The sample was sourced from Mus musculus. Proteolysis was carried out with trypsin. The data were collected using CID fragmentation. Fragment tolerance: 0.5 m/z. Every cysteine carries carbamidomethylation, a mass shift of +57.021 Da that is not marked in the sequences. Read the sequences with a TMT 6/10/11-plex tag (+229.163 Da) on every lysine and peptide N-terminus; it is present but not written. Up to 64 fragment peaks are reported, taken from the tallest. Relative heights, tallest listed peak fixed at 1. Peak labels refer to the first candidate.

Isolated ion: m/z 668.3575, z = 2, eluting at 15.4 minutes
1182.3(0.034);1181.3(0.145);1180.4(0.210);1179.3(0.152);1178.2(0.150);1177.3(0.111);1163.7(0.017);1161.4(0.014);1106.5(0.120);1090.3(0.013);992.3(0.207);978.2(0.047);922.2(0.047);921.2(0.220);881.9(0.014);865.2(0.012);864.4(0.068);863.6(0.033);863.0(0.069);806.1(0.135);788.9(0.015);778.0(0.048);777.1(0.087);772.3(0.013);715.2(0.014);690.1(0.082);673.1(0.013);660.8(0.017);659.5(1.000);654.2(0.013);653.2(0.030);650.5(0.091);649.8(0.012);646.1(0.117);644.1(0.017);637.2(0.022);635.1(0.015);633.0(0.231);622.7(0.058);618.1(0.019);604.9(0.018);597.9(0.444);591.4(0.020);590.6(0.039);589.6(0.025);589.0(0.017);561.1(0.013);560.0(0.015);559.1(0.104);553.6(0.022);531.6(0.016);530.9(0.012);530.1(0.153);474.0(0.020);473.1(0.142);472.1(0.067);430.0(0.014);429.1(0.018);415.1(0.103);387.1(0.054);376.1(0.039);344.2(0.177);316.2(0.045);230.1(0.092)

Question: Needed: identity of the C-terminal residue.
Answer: Lysine (K)

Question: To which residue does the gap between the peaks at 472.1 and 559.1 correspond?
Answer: The peaks are 87.0 apart, matching serine (S) with residue mass 87.0.

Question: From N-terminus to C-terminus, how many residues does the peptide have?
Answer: Number of residues: 9.

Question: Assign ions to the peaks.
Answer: precursor-H2O^2+ at 659.5; y7 at 921.2; y8 at 992.3; b1 at 344.2; y3 at 530.1; y2 at 473.1; b6 at 806.1; b5 at 646.1; b4 at 559.1; b2 at 415.1; y5 at 777.1; y4 at 690.1; b7 at 863.0; y6 at 864.4; b3 at 472.1; a2 at 387.1; y5 isotope at 778.0; y7 isotope at 922.2; a1 at 316.2; y1 at 376.1; y2 isotope at 474.0; b4 isotope at 560.0; y3 isotope at 530.9; y6 isotope at 865.2

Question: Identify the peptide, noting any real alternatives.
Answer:
  NAGSSCGPK (confident)

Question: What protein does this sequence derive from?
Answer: Cancer-related nucleoside-triphosphatase homolog (Ntpcr, Q9CQA9), residues 98 to 106.

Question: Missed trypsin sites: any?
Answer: None were missed.